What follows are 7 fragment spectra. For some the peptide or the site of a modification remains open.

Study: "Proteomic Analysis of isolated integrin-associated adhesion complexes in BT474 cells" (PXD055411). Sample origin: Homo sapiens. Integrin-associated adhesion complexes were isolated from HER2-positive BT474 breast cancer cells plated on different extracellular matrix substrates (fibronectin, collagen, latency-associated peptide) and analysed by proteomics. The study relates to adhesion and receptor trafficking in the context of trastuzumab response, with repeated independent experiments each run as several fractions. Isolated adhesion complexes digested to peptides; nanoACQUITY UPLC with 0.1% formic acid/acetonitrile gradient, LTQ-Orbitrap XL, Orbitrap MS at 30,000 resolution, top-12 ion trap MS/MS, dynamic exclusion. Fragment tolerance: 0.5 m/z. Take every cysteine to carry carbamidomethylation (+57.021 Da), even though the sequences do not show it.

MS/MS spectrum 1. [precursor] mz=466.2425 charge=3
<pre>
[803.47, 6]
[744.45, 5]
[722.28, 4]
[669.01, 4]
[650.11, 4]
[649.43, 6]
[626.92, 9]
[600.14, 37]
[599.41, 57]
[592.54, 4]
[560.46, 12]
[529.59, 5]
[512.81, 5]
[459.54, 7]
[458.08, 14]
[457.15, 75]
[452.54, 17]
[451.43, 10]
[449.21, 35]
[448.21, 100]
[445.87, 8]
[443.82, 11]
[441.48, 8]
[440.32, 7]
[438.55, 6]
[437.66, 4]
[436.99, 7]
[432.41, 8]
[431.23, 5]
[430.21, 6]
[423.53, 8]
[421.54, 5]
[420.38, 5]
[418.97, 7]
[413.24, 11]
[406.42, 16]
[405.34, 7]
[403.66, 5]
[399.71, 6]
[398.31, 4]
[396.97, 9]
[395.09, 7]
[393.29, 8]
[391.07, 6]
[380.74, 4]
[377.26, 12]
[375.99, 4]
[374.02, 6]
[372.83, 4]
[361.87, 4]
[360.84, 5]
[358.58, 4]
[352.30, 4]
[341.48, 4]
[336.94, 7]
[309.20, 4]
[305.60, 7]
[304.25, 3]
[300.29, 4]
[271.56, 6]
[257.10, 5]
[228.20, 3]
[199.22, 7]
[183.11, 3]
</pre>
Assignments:
599.41  b5-NH3
600.14  y11(2+) or y12-H3PO4(2+)
Match: VPK[+15.9949]QFVAPGGT[+79.9663]AK with an M+1 precursor
Estimated confidence: 0.40
Other candidates: anything else (confidence 0.60)

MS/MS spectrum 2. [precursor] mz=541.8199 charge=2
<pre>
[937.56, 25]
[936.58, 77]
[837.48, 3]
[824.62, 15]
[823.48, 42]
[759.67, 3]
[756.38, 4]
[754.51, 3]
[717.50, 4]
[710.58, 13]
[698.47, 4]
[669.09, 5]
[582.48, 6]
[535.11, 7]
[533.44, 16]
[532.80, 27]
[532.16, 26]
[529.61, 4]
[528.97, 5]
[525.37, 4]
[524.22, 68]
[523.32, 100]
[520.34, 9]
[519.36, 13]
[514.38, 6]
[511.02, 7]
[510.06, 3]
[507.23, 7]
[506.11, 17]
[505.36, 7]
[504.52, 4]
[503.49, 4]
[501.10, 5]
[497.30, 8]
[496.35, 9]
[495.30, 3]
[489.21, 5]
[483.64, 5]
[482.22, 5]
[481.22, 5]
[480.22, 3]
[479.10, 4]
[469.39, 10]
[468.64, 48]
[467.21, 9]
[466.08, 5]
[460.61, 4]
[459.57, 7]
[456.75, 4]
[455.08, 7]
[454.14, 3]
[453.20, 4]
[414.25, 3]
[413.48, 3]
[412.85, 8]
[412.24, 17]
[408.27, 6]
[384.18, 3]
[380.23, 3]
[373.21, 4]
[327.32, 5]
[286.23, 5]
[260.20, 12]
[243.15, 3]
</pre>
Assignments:
260.20  y2 +P[+15.9949]K
373.21  y3 +L
469.39  b5
582.48  b6 +L
710.58  b7 +Q
823.48  b8 +L
412.24  b8(2+)
936.58  b9 +P[+15.9949]
243.15  y2-NH3
380.23  b4-H2O
532.80  precursor-H2O(2+)
824.62  b8+i
937.56  b9+i
Match: RGAP[+15.9949]ALQLP[+15.9949]K
Estimated confidence: 0.95
Other candidates: none
Elemental formula: C47H83N15O14; Cleavages seen: 5 of 9

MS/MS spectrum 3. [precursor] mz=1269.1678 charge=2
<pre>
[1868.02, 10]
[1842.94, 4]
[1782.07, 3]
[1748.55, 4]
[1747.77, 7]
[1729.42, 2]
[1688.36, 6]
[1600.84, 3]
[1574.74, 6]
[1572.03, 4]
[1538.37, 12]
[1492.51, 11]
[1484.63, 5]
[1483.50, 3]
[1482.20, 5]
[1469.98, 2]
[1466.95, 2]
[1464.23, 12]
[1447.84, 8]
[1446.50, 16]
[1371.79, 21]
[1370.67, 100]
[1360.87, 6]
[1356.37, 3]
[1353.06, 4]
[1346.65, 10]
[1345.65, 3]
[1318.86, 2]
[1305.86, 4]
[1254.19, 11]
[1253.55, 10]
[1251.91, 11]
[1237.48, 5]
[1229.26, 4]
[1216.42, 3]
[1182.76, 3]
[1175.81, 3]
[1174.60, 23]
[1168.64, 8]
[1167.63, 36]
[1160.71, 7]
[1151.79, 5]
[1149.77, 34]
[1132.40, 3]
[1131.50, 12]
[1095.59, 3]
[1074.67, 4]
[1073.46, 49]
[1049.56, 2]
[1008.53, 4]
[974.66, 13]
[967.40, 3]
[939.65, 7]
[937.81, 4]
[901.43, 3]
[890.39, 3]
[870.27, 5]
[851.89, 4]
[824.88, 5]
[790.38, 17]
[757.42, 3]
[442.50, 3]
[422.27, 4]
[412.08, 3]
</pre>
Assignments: nothing assigned
Match: no peptide assigned

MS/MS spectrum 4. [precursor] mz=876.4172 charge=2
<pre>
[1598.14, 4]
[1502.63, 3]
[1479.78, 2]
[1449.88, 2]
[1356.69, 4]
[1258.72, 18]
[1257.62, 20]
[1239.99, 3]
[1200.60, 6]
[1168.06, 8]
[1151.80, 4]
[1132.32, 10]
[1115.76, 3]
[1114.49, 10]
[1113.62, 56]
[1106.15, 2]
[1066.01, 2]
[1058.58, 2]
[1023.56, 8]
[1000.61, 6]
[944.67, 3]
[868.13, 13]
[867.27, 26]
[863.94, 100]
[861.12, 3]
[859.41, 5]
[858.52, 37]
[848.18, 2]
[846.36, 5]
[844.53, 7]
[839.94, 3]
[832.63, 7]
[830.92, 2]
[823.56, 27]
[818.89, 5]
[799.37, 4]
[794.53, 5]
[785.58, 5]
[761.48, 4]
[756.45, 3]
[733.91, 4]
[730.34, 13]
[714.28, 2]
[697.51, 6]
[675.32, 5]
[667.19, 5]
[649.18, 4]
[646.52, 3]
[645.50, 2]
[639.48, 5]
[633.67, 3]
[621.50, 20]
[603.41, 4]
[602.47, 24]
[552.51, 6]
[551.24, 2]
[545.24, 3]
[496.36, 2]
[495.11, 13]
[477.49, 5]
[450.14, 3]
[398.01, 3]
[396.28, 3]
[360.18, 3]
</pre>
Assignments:
602.47  y6
730.34  y8 +GA
844.53  y9 +N
1000.61  y11 +GV
1113.62  y12 +P[+15.9949]
1200.60  y13 +S
1257.62  y14 +G
1356.69  y15 +V
848.18  y19(2+)
396.28  b5
495.11  b6 +V
552.51  b7 +G
639.48  b8 +S
1449.88  b17
477.49  b6-H2O
621.50  b8-H2O
1502.63  b18-H2O
867.27  precursor-H2O(2+)
603.41  y6+i
1114.49  y12+i
1258.72  y14+i
Match: GPP[+15.9949]GAVGSP[+15.9949]GVNGAP[+15.9949]GEAGR
Estimated confidence: 0.95
Other candidates: none
Elemental formula: C71H114N24O28; Cleavages seen: 10 of 19

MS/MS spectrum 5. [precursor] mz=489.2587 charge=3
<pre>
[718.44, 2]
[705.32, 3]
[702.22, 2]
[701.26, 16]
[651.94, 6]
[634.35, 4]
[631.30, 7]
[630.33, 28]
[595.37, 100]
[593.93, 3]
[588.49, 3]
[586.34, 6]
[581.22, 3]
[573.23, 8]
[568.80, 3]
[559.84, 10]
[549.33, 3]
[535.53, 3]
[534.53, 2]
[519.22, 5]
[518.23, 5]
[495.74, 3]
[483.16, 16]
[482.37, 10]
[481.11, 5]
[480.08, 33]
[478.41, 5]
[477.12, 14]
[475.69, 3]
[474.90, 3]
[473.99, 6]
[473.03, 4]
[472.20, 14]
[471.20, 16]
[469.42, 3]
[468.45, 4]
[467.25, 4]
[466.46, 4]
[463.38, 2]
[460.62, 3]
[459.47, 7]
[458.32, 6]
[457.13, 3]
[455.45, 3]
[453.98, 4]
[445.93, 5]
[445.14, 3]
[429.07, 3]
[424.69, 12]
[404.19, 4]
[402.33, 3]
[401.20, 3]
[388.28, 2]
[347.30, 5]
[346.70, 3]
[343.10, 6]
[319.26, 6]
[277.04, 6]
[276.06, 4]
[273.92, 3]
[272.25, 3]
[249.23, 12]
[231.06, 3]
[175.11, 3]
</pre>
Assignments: nothing assigned
Match: none found

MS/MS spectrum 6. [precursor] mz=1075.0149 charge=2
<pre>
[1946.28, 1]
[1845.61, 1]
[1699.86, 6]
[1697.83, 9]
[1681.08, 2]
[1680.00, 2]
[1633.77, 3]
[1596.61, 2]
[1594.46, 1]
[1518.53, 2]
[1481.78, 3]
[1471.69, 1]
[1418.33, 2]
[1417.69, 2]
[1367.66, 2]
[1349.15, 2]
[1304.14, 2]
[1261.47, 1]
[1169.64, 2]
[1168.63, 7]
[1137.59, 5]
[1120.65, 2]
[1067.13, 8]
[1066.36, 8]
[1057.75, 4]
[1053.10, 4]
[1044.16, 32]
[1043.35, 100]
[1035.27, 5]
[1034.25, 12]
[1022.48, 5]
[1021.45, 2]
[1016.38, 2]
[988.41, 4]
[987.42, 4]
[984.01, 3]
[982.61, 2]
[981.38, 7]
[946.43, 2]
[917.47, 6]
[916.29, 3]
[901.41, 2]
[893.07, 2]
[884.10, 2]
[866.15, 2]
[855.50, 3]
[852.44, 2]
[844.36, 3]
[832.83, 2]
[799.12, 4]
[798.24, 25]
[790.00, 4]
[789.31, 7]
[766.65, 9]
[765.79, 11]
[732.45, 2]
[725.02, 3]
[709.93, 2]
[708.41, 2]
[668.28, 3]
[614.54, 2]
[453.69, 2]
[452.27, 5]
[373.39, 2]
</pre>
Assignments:
452.27  y4
981.38  y9
1137.59  y10 +R
1367.66  y12 +TE
1481.78  y13 +N
798.24  y14(2+) +I
984.01  y18(2+)
668.28  b7
1168.63  b11
1697.83  b16
732.45  y13-H2O(2+)
1169.64  b11+i
Match: [-17.0265]-QATVGDINTERP[+15.9949]GMLDFTGK
Estimated confidence: 0.50
Other candidates: [-17.0265]-QATVGDINTERPGM[+15.9949]LDFTGK (confidence 0.50)
Too few site-determining ions to place the modification firmly.

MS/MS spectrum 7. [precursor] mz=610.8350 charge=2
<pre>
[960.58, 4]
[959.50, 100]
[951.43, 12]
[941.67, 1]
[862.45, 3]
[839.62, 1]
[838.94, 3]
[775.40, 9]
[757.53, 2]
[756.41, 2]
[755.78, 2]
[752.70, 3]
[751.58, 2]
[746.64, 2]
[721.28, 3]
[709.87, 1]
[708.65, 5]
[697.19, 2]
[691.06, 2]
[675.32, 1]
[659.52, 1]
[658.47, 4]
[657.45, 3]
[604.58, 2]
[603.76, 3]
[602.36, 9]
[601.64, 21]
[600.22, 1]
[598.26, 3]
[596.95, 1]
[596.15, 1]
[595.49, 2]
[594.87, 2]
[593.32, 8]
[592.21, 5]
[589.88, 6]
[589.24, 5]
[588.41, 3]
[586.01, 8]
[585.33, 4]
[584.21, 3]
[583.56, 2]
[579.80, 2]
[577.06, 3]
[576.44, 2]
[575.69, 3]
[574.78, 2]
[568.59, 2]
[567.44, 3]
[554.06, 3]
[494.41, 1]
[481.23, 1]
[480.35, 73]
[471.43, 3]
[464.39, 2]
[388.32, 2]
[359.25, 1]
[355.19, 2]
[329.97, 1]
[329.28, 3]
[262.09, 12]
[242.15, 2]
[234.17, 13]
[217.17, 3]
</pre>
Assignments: nothing assigned
Match: none found